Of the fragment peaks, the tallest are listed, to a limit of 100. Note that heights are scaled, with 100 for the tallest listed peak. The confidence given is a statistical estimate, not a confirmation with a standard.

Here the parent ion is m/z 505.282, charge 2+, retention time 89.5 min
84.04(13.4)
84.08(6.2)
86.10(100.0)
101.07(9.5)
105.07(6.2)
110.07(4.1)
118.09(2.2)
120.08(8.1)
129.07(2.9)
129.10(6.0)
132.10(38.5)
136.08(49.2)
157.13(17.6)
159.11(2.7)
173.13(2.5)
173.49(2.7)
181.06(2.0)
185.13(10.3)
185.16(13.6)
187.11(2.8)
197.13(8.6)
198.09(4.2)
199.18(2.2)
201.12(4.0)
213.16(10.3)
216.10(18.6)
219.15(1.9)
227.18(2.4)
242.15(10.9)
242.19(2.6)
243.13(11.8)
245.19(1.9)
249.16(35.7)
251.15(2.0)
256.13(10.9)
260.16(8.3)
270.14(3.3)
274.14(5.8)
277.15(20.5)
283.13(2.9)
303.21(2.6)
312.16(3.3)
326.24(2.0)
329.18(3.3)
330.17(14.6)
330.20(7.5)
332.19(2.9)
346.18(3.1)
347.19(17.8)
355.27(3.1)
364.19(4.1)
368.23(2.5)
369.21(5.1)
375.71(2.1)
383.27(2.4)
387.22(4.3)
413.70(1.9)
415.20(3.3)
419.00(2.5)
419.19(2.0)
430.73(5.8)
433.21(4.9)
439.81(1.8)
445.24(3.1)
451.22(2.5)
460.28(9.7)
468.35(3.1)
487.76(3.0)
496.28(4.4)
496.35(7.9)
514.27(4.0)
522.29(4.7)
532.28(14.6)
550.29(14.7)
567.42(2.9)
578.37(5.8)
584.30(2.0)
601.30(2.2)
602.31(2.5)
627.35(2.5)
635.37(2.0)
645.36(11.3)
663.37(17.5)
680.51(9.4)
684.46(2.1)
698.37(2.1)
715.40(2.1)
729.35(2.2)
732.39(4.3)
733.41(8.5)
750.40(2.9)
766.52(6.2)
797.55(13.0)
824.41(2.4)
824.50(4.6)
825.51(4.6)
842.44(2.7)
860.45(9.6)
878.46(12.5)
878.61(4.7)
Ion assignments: y1 +I 132.10 | y2 +Q 260.16 | y3 +S 347.19 | y4 +L 460.28 | y7 +SSV 733.41 | b2 +YL 277.15 | b3 +S 364.19 | b4 +S 451.22 | b5 +V 550.29 | b6 +L 663.37 | b7 +S 750.40 | b8 +Q 878.46 | y2-H2O 242.15 | y2-NH3 243.13 | y3-H2O 329.18 | y3-NH3 330.17 | y7-H2O 715.40 | b3-H2O 346.18 | b4-H2O 433.21 | b5-H2O 532.28 | b6-H2O 645.36 | b7-H2O 732.39 | b8-H2O 860.45 | a2 249.16 | a5 522.29 | a6 635.37 | parent-H2O²⁺ 496.28 | int SV-CO 159.11 | int LS-CO 173.13 | int VL-CO 185.16 | int SV 187.11 | int SQ-H2O 198.09 | int LS 201.12 | int VL 213.16 | int SQ 216.10 | int SSV-H2O 256.13 | int SSV 274.14 | int LSSV 387.22 | immonium Q-NH3 84.04 | immonium L/I 86.10 | immonium Q 101.07 | immonium Y 136.08
Proposed sequence: YLSSVLSQI (confidence 99%)
Mods: none
Molecular formula: C46H76N10O15
Theoretical neutral mass: 1008.5492 Da
Share of listed intensity explained: 70%
From protein: Kelch repeat and BTB domain-containing protein 2 (KBTBD2, Q8IY47)
Residues: 212-220
Taxon: Homo sapiens

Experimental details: The sample was obtained from Homo sapiens. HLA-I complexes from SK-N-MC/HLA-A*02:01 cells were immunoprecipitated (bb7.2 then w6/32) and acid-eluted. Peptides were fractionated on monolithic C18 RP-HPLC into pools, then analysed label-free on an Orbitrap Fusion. Sample details: run type: fraction series; strain: SK-N-MC expressing HLA-A*02:01; material: cells; health: Ewing sarcoma; treatment: interferon gamma; dose: 100 IU/mL; time: 24 h; extract: HLA class I peptides (bb7.2 immunoprecipitation); fraction: 8. Take into account that no protease digestion was applied to these peptides. Peptides were fragmented with HCD and the spectra were recorded on Orbitrap Fusion.